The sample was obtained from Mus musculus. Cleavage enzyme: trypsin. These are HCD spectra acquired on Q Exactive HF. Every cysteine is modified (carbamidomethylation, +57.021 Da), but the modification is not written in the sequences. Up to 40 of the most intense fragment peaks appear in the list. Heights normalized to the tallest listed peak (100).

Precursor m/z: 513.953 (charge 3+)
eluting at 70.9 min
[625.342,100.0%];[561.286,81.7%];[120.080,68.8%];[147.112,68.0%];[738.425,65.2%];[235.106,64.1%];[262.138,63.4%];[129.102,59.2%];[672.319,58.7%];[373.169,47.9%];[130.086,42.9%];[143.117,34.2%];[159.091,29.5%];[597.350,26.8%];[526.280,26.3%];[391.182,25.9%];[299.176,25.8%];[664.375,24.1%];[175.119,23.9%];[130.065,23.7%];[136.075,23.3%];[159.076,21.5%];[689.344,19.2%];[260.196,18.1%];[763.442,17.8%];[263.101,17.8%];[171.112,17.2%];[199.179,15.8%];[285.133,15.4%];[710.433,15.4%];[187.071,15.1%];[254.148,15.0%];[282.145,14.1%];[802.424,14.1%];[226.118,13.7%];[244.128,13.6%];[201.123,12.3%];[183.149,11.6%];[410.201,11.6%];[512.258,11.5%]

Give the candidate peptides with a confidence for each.
1. LAFHGVLLQGLEDK | 99%

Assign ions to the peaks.
625.342 is b6 | 561.286 is y5 | 120.080 is F immonium | 147.112 is y1 | 738.425 is b7 | 262.138 is y2 | 129.102 is y1-H2O | 672.319 is y6-NH3 | 373.169 is y3-H2O | 130.086 is y1-NH3 | 143.117 is int. GL-CO | 597.350 is a6 | 526.280 is b5 | 391.182 is y3 | 689.344 is y6 | 171.112 is int. GL | 285.133 is int. FH | 710.433 is a7 | 802.424 is y7 | 244.128 is y2-H2O

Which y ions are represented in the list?
y1, y2, y3, y5, y6 and y7.

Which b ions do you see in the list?
b5, b6 and b7.

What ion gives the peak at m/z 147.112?
The peak at m/z 147.112 is y1: the last residue (K), charge 1+.